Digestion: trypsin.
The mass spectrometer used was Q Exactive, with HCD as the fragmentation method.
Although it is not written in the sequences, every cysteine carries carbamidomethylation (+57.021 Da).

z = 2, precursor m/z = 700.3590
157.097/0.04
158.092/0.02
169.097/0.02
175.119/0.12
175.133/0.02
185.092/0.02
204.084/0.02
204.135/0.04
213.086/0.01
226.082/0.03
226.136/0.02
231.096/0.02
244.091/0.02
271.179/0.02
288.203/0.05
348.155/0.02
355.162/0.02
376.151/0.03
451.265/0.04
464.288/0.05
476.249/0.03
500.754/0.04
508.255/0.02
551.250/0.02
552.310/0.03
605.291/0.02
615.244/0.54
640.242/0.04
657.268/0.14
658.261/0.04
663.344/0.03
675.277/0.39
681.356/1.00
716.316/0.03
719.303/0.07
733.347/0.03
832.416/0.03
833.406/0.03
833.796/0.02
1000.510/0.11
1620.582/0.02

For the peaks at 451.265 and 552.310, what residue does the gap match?
The separation is 101.045, consistent with threonine (T) at residue mass 101.048.

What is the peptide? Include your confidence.
ETSCLKETYLR (prob. 99%)

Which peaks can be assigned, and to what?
[(681.36, "y5"), (175.12, "y1"), (288.20, "y2"), (451.27, "y3"), (663.34, "y5-H2O"), (552.31, "y4"), (271.18, "y2-NH3"), (158.09, "y1-NH3"), (231.10, "b2"), (213.09, "b2-H2O")]